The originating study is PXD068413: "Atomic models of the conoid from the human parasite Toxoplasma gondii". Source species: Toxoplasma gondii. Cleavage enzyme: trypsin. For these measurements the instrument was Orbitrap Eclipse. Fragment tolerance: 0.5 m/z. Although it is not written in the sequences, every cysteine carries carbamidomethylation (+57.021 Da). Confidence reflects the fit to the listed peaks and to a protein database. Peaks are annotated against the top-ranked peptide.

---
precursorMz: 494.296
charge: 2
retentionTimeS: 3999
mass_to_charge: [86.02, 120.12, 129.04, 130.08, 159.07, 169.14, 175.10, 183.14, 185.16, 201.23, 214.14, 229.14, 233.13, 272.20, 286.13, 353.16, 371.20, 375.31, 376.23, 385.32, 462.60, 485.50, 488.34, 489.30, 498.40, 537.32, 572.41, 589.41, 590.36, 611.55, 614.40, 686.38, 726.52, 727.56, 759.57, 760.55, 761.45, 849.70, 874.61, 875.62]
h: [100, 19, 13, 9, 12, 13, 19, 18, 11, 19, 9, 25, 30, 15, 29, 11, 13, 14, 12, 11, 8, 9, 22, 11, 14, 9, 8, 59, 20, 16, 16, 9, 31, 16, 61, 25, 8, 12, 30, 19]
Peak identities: y1 (175.10) | a2 (201.23) | b2 (229.14) | b3 (286.13) | y3 (375.31) | precursor-H2O++ (485.50) | y4 (488.34) | y5-NH3 (572.41) | y5 (589.41) | y5 isotope (590.36) | b7 (726.52) | b7 isotope (727.56) | y7 (759.57) | y7 isotope (760.55) | y8 (874.61) | y8 isotope (875.62)
Peptide matches: {"LDGLTLLSR": "99%"}
Calculated monoisotopic mass: 986.5760 Da
Explained intensity: 50%
Bond coverage: 8 of 8
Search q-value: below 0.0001
Observed mass: 986.577 Da